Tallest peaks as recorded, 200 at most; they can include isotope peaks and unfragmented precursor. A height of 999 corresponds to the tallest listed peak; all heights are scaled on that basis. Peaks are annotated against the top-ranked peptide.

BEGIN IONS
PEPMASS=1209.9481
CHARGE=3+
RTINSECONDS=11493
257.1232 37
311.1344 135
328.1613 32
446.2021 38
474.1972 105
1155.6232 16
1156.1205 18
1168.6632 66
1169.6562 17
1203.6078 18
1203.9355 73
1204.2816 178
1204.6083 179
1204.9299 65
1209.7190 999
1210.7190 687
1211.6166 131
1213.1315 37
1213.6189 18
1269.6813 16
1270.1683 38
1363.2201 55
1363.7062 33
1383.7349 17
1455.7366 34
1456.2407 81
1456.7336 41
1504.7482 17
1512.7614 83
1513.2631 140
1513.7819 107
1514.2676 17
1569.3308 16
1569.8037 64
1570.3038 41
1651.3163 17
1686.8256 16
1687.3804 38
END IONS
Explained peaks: 1168.6632 is y12, 1383.7349 is y14, 1155.6232 is y23²⁺, 1213.1315 is y24²⁺, 1269.6813 is y25²⁺, 1455.7366 is y28²⁺, 1512.7614 is y29²⁺, 1569.3308 is y30²⁺, 257.1232 is b2, 328.1613 is b3, 311.1344 is b3-NH3, 474.1972 is b4-NH3, 1203.9355 is precursor-H2O³⁺, 1204.2816 is precursor-NH3³⁺, 1156.1205 is y23²⁺ iso1, 1169.6562 is y12 iso1, 1204.6083 is precursor-NH3³⁺ iso1, 1456.2407 is y28²⁺ iso1, 1456.7336 is y28²⁺ iso2, 1513.2631 is y29²⁺ iso1
Hits:
1. QQAYINGEWLDADNGQTIKVTNPATGEVIGTVPK [90%]
Modified residues: none
Precursor mass error: +0.2 ppm
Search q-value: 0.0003
Neutral mass: 3626.822 Da
Residues whose order the peaks leave open: G7-W9, A12-V20, T21-N22, P23-K34

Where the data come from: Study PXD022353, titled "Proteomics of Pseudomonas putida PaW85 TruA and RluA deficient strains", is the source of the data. In terms of species, the sample is from Pseudomonas putida KT2440. Cells grown in M9 glucose + casamino acids to mid-log (OD580 ~1.0); whole-cell proteome trypsin digested; label-free LC-MS/MS on Agilent 1200 nanoLC with LTQ Orbitrap XL; MaxQuant/Perseus quantification. The sample: strain: PaW85 (KT2440 isogenic); material: whole cells; genotype: rluA deletion; medium: M9 glucose + casamino acids; time: mid-log phase. Proteins were proteolysed with trypsin. Source instrument: LTQ Orbitrap XL.